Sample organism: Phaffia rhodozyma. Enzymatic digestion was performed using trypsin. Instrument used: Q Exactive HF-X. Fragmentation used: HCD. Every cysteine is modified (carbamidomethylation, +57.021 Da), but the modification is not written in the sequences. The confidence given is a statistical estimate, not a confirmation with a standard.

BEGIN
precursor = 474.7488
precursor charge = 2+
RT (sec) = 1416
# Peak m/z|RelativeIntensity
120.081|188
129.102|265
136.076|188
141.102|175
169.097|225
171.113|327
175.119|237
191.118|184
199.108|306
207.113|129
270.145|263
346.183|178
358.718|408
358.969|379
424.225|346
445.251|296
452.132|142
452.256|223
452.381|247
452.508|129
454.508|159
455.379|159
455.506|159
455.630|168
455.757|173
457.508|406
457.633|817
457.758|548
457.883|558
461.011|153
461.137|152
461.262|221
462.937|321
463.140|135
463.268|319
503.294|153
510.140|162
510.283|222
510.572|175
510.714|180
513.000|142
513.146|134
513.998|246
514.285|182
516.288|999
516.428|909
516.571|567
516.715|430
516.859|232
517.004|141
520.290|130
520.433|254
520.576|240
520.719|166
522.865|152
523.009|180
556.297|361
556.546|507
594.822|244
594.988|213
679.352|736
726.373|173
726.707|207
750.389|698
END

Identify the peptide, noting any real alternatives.
1) TPAYAVGNR, 99%

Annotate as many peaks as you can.
136.076 imm(Y); 171.113 a2; 175.119 y1; 199.108 b2; 270.145 b3; 346.183 y3; 424.225 y8++; 445.251 y4; 516.288 y5; 679.352 y6; 750.389 y7

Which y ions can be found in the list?
y1, y3, y4, y5, y6, y7 and y8.

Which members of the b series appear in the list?
b2 and b3.

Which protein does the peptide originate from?
Transcription elongation factor SPT5 (A0A0F7SS46), residues 874 to 882.

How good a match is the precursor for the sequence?
The calculated m/z is 474.7485, so the error is +0.6 ppm.